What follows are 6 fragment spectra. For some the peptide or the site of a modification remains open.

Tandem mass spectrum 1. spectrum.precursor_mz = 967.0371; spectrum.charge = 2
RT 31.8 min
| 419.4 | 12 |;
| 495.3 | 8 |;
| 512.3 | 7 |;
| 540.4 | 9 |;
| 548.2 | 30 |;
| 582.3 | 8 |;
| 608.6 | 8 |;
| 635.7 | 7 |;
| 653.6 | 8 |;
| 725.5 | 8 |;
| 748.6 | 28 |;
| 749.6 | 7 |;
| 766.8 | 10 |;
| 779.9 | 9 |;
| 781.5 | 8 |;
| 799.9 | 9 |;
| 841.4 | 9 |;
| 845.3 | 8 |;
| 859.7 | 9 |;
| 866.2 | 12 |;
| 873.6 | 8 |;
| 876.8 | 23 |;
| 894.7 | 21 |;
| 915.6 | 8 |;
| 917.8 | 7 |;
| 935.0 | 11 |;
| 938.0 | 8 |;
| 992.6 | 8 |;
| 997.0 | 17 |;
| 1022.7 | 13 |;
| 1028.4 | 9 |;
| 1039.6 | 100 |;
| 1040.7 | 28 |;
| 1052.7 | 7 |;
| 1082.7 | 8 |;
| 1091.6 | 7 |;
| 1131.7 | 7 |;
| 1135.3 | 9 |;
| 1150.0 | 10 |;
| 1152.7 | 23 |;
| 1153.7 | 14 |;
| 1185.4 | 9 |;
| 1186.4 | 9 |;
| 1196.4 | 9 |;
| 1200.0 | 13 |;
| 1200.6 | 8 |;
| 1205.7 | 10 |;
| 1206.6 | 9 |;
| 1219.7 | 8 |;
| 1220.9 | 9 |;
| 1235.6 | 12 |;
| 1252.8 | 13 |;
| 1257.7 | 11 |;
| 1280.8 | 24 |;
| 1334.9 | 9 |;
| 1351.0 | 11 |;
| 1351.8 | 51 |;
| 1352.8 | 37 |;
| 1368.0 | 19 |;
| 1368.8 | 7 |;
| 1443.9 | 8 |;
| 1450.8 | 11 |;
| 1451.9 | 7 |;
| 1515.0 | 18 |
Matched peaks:
ion	m/z
y3	419.4
y4	548.2
y6	748.6
y8	1039.6
y9	1152.7
y10	1280.8
y11	1351.8
y12	1450.8
b5	582.3
b6	653.6
b7	781.5
b8	894.7
b13	1515.0
y8-NH3	1022.7
y14-H2O++	845.3
b6-H2O	635.7
b12-H2O	1368.0
y7 or b8-H2O	876.8
y6 13C	749.6
y9 13C	1153.7
y11 13C	1352.8
y12 13C	1451.9
Call: LLQQVAQIYQSIEFSR(+10), very high
Molecular formula: C81[13C]6H139N19[15N]4O26
Monoisotopic mass: 1932.0344 Da
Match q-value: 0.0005

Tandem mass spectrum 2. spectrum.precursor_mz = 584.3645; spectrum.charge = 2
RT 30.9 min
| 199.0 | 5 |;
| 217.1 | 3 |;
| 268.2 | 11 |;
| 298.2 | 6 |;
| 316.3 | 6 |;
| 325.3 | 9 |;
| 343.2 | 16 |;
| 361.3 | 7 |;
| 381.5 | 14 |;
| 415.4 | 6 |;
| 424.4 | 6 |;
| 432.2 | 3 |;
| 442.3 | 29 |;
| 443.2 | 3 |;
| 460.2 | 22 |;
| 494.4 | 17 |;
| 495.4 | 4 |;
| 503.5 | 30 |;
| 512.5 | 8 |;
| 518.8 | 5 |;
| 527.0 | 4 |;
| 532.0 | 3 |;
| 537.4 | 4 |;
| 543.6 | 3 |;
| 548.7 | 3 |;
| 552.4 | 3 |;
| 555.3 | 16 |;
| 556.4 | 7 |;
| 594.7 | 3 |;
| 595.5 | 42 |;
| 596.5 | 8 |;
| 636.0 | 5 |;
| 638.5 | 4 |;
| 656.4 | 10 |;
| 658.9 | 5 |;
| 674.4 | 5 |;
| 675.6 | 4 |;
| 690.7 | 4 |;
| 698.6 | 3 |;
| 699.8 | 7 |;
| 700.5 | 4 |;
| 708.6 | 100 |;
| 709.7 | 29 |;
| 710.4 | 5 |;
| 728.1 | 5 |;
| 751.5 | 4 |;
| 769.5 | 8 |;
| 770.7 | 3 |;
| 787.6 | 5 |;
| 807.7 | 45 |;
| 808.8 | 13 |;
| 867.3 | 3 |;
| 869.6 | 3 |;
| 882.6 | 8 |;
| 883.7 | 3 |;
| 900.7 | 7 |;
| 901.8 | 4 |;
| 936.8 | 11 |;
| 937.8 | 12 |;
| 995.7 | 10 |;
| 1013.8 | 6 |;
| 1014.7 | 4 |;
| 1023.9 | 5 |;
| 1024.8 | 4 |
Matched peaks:
ion	m/z
y2	268.2
y3	381.5
y4	494.4
y5	595.5
y6	708.6
y7	807.7
y8	936.8
y9	1023.9
y9++	512.5
b4	361.3
b7	674.4
b8	787.6
b9	900.7
b10	1013.8
y9-H2O++	503.5
b4-H2O	343.2
b5-H2O	442.3
b6-H2O	555.3
b7-H2O	656.4
b8-H2O	769.5
b9-H2O	882.6
b10-H2O	995.7
b5 or y8-H2O++	460.2
b5-H2O 13C	443.2
y4 13C	495.4
b6-H2O 13C	556.4
y5 13C	596.5
y6 13C	709.7
b8-H2O 13C	770.7
y7 13C	808.8
b9-H2O 13C	883.7
b9 13C	901.8
b10 13C	1014.7
y9 13C	1024.8
Call: SGSEVLTLLLK(+8), very high
Molecular formula: C46[13C]6H94N10[15N]2O17
Monoisotopic mass: 1166.7002 Da
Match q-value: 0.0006

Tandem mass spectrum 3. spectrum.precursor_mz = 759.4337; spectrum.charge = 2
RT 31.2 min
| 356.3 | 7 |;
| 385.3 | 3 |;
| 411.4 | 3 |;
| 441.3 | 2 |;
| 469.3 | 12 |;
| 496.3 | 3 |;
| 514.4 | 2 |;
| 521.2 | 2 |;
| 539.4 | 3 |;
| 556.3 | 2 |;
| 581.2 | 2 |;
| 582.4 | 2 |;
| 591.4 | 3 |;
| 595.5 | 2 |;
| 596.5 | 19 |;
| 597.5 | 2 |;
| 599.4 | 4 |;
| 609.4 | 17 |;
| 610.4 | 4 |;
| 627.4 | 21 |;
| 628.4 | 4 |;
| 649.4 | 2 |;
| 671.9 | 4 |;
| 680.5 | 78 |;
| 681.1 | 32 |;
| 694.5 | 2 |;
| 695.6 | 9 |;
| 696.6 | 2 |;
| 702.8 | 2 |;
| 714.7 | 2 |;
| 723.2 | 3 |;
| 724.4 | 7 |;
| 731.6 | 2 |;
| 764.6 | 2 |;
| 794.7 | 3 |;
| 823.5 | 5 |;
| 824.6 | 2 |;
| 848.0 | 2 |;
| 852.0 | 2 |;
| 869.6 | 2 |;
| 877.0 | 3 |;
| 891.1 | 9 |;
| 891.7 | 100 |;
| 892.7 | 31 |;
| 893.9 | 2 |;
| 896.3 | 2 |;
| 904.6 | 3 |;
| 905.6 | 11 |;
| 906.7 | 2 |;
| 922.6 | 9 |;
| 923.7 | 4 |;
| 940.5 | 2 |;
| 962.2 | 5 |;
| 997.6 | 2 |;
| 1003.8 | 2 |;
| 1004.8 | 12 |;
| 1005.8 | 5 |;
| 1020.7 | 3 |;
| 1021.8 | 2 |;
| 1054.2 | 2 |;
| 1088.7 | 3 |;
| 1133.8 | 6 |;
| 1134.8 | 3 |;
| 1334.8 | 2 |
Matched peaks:
ion	m/z
y3	411.4
y4	539.4
y5	596.5
y6	695.6
y7	794.7
y8	891.7
y9	1004.8
y10	1133.8
y12++	680.5
b4	385.3
b5	514.4
b6	627.4
b7	724.4
b8	823.5
b9	922.6
b5-H2O	496.3
b6-H2O	609.4
b9-H2O	904.6
a6	599.4
y5 13C	597.5
b6 13C	628.4
y6 13C	696.6
b8 13C	824.6
y8 13C	892.7
b9 13C	923.7
y9 13C	1005.8
y10 13C	1134.8
Call: ASPEELPVVGQLLR(+10), very high
Molecular formula: C61[13C]6H114N14[15N]4O21
Monoisotopic mass: 1516.8489 Da
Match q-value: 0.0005

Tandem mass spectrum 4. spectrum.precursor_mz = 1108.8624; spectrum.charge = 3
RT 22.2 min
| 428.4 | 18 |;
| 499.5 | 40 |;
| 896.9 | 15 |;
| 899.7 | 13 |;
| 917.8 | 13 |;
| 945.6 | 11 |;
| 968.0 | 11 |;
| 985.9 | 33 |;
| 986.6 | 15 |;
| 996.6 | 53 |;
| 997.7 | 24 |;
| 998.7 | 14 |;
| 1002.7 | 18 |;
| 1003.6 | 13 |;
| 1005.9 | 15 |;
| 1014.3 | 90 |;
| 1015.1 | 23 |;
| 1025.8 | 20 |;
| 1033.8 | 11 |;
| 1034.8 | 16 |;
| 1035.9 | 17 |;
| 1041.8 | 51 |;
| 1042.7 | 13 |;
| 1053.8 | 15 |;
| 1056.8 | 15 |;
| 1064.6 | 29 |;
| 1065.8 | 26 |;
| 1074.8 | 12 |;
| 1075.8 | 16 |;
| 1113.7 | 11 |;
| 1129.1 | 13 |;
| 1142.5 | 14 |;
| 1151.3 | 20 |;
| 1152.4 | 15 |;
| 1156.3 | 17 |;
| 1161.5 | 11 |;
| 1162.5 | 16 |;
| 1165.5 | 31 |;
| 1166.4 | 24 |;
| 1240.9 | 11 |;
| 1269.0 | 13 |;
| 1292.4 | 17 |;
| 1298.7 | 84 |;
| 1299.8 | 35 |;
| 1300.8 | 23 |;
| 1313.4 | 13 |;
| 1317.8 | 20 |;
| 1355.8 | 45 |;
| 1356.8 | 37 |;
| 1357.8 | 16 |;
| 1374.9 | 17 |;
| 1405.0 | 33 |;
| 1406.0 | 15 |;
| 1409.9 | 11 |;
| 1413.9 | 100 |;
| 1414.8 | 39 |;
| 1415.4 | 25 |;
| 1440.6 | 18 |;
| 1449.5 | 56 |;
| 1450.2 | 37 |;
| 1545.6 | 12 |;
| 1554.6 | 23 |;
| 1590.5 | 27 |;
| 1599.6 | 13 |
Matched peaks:
ion	m/z
y4	428.4
y5	499.5
y9	899.7
y10	996.6
y13	1317.8
y20++	1014.3
y22++	1113.7
y23++	1162.5
y25++	1269.0
y27+++	917.8
y28++	1440.6
y30+++	1041.8
b9	1002.7
b12	1298.7
b27++	1413.9
b28++	1449.5
b30++	1554.6
b22-H2O++	1156.3
y10 13C	997.7
b9 13C	1003.6
b12 13C	1299.8
Call: SDNEETLGRPAQPPNAGE(cam)SPHSPGVEDAPIAK, very low; SDNEETLGRPAQPPNAGESPH(cam)SPGVEDAPIAK, very low
The doubt is over which residue is modified.

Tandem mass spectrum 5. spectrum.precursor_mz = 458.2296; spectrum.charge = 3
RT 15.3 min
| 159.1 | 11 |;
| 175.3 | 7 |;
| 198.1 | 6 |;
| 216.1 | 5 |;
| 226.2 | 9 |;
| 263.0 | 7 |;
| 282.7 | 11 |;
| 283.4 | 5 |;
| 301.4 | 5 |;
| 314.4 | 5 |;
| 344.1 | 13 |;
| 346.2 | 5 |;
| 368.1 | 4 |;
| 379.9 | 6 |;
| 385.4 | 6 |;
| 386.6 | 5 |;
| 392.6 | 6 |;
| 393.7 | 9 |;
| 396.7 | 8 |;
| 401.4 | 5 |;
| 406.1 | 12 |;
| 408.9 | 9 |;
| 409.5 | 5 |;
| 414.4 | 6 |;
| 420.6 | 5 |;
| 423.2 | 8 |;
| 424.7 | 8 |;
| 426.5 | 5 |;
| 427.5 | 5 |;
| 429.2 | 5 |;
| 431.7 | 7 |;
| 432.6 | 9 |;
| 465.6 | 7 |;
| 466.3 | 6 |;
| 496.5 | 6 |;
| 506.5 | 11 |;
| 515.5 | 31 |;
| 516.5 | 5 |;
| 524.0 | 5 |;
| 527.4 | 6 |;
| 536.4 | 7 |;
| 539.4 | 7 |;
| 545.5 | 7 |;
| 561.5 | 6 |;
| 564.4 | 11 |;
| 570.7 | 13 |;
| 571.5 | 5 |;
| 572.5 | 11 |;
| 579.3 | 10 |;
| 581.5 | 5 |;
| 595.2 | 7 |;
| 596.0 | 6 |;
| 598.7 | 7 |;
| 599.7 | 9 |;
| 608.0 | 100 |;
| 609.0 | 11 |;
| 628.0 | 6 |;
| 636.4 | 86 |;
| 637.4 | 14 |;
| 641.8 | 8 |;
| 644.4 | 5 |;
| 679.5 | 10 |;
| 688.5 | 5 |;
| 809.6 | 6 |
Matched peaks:
ion	m/z
y2	314.4
y3++	226.2
y4	564.4
y4++	282.7
y5	679.5
y6++	408.9
y8++	515.5
y9++	579.3
y10++	608.0
y11++	636.4
b2	159.1
b3	216.1
b8	809.6
y8-H2O++	506.5
b3-H2O	198.1
b4 or y8+++	344.1
Call: TGGQVNHDLHER(+10), very high
Molecular formula: C49[13C]6H87N17[15N]4O20
Monoisotopic mass: 1371.6519 Da
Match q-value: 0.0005

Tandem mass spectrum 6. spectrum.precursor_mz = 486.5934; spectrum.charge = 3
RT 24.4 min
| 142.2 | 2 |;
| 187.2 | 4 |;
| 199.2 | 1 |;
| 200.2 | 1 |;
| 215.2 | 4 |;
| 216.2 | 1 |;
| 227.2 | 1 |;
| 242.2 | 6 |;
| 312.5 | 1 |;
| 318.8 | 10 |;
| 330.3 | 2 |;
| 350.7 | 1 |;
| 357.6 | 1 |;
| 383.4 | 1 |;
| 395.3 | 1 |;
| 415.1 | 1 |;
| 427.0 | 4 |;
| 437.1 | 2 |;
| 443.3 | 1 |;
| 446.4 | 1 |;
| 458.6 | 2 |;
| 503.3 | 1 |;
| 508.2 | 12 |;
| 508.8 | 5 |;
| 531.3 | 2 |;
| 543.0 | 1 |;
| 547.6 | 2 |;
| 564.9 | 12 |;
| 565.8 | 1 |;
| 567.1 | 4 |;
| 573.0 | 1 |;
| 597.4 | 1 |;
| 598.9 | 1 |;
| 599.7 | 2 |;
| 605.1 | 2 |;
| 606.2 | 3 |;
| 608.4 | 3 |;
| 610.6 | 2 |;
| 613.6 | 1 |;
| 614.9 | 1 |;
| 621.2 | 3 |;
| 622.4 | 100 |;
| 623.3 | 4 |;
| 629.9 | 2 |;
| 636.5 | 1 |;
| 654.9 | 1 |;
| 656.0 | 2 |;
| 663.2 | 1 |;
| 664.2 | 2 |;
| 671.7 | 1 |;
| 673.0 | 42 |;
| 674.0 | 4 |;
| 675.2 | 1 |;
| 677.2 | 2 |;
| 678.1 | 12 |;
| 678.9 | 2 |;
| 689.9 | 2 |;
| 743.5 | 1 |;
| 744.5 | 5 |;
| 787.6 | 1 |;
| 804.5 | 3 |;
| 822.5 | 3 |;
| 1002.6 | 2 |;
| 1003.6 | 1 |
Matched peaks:
ion	m/z
y2	242.2
y5++	318.8
y7++	427.0
y8++	508.2
y9++	564.9
y10++	622.4
y11++	673.0
b2	215.2
b3	330.3
b7	822.5
b7-H2O	804.5
a2	187.2
Call: ITDLYTDLR(+10)DGR(+10), very high
Molecular formula: C49[13C]12H100N10[15N]8O22
Monoisotopic mass: 1456.7425 Da
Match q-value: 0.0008

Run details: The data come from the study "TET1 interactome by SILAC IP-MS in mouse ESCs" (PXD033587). The biological source of the sample is Mus musculus. The study asks whether TET1 has catalytic activity-independent functions at bivalent genes in mouse embryonic stem cells by mapping its protein interactome. FLAG-tagged TET1 immunoprecipitates were compared with empty-vector immunoprecipitates by SILAC, in two label-swapped biological replicates. Experimental condition: material: embryonic stem cells; silac mix: empty vector IP (light) vs Tet1 FLAG IP (heavy). Digestion was done with trypsin. Peptides were fragmented with CID and the spectra were recorded on LTQ Orbitrap Velos. Fragment tolerance: 0.5 m/z.